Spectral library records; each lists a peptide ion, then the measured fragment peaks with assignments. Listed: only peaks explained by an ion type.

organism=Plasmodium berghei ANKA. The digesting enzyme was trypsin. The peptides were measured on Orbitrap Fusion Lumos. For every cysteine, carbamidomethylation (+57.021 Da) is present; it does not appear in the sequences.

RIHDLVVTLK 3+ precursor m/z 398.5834
  [916.538, 9] "b8-H2O"
  [734.433, 32] "b6"
  [706.438, 6] "a6"
  [635.365, 42] "b5"
  [559.384, 15] "y5"
  [522.280, 87] "b4"
  [460.315, 24] "y4"
  [407.253, 18] "b3"
  [367.720, 18] "b6++"
  [361.246, 25] "y3"
  [328.188, 6] "internal-DLV"
  [318.186, 41] "b5++"
  [300.193, 10] "internal-VVT"
  [282.182, 9] "internal-VVT-H2O"
  [270.194, 18] "b2"
  [261.644, 100] "b4++"
  [260.198, 26] "y2"
  [242.199, 14] "a2"
  [229.119, 6] "internal-DL"
  [215.140, 6] "internal-TL"
  [204.130, 29] "b3++"
  [201.124, 17] "internal-VT"
  [195.125, 7] "b3-H2O++"
  [187.145, 31] "internal-TL-CO"
  [147.113, 49] "y1"
  [130.087, 42] "y1-NH3"
  [129.103, 39] "y1-H2O"
  [110.072, 28] "Imm-H"
Estimated confidence: secure